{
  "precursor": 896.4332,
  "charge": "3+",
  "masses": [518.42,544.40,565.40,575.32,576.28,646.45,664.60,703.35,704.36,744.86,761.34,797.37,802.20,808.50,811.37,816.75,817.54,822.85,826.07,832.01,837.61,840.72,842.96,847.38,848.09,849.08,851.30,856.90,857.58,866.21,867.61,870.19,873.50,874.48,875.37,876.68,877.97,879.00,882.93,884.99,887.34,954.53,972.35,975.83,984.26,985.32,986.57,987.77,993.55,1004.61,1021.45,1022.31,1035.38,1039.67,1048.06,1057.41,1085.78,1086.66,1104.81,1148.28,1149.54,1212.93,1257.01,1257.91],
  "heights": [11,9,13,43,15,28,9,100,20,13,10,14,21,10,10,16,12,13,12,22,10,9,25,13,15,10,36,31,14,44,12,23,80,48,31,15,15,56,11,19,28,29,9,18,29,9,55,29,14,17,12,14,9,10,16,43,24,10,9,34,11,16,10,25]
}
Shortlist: {"YTQSNSVC[Carbamidomethyl]YAKDGQVIGIGAGQQSR": 0.99}
Molecular formula: C112H179N35O40S
Theoretical neutral mass: 2686.2769 Da
Share of listed intensity explained: 38%
Protein match: Bifunctional purine biosynthesis protein ATIC (Atic, Q9CWJ9)
Observed mass: 2686.278 Da
Order not fixed by the main ion series: Y1-Q3, N5-V7, C8-V15, G17-I18, Q23-R25
Identified fragments: 518.42 = y4, 575.32 = y5, 646.45 = y6, 703.35 = y7, 704.36 = y7 13C, 851.30 = b15^2, 873.50 = y9, 954.53 = y18^2, 986.57 = y10, 1021.45 = b19^2, 1057.41 = b20^2, 1085.78 = b21^2 or y11, 1104.81 = y21^2, 1148.28 = y22^2, 1149.54 = b22^2

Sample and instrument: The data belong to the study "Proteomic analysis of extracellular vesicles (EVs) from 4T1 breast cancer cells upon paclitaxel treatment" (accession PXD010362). This one is from Mus musculus. Experimental condition: strain: 4T1; material: extracellular vesicles; treatment: paclitaxel; time: 72 h; medium: EV-depleted medium with 5% FBS. Tandem mass spectra were obtained on LTQ Orbitrap Elite. Fragment masses are of low resolution, good to about 0.5 m/z.